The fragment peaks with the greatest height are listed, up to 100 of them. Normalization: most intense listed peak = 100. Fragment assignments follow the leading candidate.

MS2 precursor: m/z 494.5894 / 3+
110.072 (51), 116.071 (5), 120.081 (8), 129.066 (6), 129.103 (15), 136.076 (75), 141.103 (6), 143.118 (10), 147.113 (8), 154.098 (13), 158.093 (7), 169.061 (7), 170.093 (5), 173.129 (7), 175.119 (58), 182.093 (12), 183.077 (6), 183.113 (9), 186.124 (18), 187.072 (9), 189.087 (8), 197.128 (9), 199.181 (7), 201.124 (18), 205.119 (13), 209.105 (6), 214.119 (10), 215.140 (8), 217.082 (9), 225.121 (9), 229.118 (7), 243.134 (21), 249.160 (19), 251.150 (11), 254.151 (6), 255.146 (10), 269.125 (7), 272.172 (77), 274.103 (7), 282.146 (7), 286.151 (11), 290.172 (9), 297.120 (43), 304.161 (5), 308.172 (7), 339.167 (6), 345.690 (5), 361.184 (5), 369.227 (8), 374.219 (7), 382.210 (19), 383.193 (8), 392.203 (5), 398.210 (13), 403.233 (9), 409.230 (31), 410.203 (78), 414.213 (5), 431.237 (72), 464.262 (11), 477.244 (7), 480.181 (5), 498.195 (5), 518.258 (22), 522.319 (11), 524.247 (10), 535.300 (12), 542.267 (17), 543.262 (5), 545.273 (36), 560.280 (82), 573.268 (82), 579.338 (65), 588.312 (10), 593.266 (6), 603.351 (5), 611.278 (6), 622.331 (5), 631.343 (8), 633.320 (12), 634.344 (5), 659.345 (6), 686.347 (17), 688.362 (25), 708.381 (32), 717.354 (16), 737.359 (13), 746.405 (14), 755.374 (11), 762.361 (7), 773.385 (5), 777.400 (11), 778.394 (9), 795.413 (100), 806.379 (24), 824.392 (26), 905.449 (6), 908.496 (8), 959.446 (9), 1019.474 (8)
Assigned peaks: H immonium 110.072, Y immonium 136.076, y1-NH3 158.093, y1 175.119, b2 183.077, y3^2 205.119, y2-NH3 255.146, y2 272.172, int. SEG 274.103, y5^2 290.172, int. GLH 308.172, y6-H2O^2 345.690, y3-NH3 392.203, y7^2 398.210, y3 409.230, y4 522.319, y5 579.338, y6 708.381, y7-H2O 777.400, y7 795.413, y8 908.496
Sequence: (pyro)-QADLYISEGLHPR (fairly confident)
Mods: cyclisation to pyroglutamate on the N-terminus | Elemental formula: C66H100N18O21 | Bond coverage: 9 of 12 | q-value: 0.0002 | Order not fixed by the main ion series: Q1-A2, D3-Y5
Probable co-eluting peptide: NVIHASDSVEGAQR/3 at m/z 494.92, with b2 214.119, y4 431.237, b4 464.262, b5 535.300, y5 560.280, b6 622.331, y6 659.345, b7 737.359, b8 824.392, y10 1019.474

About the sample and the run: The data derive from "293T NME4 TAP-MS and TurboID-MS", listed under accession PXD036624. The sample was obtained from Homo sapiens. Sample details: strain: HEK293T; material: cells; treatment: bait: NME4. The sample was digested using trypsin. These are HCD spectra acquired on Q Exactive HF.